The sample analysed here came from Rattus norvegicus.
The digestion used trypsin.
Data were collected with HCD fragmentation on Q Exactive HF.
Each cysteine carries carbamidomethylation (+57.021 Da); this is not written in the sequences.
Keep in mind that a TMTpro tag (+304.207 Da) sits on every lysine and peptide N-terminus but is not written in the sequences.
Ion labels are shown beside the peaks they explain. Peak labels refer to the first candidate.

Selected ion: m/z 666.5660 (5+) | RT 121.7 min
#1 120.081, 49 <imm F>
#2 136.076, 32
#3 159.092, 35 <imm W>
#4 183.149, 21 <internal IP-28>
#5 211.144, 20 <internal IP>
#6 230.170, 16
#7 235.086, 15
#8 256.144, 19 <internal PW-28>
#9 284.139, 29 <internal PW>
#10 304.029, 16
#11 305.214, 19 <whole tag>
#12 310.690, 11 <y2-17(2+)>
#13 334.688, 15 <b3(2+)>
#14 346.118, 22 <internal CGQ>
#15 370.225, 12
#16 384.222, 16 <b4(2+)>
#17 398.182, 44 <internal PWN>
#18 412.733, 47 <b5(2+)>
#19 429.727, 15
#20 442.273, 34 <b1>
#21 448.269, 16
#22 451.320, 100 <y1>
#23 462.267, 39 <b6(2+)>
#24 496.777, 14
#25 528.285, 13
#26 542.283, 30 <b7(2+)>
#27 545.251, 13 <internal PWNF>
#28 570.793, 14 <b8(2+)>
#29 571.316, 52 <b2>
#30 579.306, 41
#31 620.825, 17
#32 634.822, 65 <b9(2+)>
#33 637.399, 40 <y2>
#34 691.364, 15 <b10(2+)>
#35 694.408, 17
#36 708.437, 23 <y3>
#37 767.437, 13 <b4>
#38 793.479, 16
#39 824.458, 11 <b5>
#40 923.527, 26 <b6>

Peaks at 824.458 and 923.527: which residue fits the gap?
Delta = 99.069; match: valine (V) (residue mass 99.068).

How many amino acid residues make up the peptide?
Residues: 23.

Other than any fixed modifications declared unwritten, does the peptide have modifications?
None.

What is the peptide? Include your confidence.
HEPVGVCGQIIPWNFPLLMQAWK (confident)